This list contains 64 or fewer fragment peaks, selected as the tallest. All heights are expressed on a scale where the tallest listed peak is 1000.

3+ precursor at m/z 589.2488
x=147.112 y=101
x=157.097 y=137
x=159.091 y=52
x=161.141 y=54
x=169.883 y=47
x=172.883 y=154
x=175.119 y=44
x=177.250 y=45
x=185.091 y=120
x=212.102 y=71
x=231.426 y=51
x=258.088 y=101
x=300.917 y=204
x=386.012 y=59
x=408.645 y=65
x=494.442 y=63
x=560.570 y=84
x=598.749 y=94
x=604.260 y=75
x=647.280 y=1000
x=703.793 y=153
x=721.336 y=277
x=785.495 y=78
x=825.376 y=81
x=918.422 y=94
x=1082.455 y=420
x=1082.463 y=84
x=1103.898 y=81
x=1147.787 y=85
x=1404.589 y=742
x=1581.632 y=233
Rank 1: SPC[Carbamidomethyl]QPNPC[Carbamidomethyl]H[Carbamidomethyl]GAAPC[Carbamidomethyl]R
Match confidence: 35%
Precursor neutral mass: 1764.725 Da
Fragment ions: 647.28 y11++; 1404.59 y12-NH3; 1581.63 y13; 157.10 a2; 185.09 b2; 258.09 internal-PC[Carbamidomethyl]; 598.75 y10++; 1082.46 y9; 825.38 y7; 212.10 internal-PN; 175.12 y1

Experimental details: The sample under study is from Homo sapiens. Recorded for this sample: material: kidney glomeruli (laser-microdissected, FFPE biopsy); clinical group: control (time zero kidney transplant). The peptides come from proteins digested with trypsin. Run on Q Exactive.